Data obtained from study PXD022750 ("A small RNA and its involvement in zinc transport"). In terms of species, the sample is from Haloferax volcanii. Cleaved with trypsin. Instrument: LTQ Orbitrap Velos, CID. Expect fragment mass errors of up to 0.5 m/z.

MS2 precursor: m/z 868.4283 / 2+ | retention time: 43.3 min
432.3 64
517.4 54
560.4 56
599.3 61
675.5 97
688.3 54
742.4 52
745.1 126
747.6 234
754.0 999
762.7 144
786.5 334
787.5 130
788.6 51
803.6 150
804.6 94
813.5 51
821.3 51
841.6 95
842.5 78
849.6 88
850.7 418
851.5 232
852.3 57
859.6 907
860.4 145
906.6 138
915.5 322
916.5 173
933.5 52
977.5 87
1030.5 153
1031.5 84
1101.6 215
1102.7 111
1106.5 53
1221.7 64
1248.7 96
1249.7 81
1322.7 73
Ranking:
  ELGSTFADEPEKISGR - 0.99
Mods: none
Error: -0.2 ppm
Explained intensity: 48%
Bonds covered: 9 of 15
Protein: Small ribosomal subunit protein eS1 (rps3ae, A0A8T5CTT4)
Residues: 28-43
Assigned peaks: precursor-H2O++ at 859.6, y7+ at 786.5, y8+ at 915.5, y14++ at 747.6, y10+ at 1101.6, y8+ isotope at 916.5, y9+ at 1030.5, y7+ isotope at 787.5, y10+ isotope at 1102.7, y12++ at 675.5, y11+ at 1248.7, y9+ isotope at 1031.5, y11+ isotope at 1249.7, y4+ at 432.3, y5+ at 560.4, b7-H2O+ at 688.3, b8+ at 821.3